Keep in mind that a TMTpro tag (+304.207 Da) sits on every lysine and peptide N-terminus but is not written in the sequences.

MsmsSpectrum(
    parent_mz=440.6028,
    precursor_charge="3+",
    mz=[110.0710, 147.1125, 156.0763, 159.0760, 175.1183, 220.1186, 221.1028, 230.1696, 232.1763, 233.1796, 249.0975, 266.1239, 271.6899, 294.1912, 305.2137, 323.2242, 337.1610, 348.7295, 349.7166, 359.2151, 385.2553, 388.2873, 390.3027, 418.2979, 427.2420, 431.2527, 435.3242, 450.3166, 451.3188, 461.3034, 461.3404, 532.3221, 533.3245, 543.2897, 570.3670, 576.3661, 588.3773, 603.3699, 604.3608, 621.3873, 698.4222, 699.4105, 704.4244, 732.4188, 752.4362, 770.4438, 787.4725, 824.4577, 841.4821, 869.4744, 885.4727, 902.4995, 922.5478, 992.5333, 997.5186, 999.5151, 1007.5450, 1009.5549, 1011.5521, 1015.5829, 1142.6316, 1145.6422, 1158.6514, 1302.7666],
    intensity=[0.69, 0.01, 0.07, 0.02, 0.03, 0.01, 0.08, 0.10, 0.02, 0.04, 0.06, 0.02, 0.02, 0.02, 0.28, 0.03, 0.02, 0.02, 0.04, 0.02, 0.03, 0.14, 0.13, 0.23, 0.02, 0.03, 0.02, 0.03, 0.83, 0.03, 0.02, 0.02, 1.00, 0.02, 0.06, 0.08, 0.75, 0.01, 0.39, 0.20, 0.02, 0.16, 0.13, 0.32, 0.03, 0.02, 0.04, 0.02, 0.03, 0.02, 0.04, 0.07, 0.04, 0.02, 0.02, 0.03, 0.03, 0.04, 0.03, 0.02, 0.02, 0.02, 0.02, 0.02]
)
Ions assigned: y1 (451.3188), y2 (588.3773), y5 (787.4725), y6 (902.4995), b1 (418.2979), b2 (533.3245), b3 (604.3608), b5 (732.4188), b6 (869.4744), y2-H2O (570.3670), y4-H2O (698.4222), y4-NH3 (699.4105), y5-NH3 (770.4438), y6-NH3 (885.4727), a1 (390.3027), a3 (576.3661), a5 (704.4244), a6 (841.4821), int. AGH (266.1239), int. AAGH (337.1610), immonium H (110.0710), tag ion (305.2137)
Putative peptide: IDAAGHK [0.55]; else DIAAGHK [0.20]; else other [0.25]
The order of two neighbouring residues is in doubt.

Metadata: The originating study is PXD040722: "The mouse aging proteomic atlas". Biological source: Mus musculus. The sample: strain: C57BL/6J; genotype: wild type; mixed in run: ages 6, 15, 24 and 30 months. The digest was prepared with trypsin. Instrument | Orbitrap Fusion Lumos.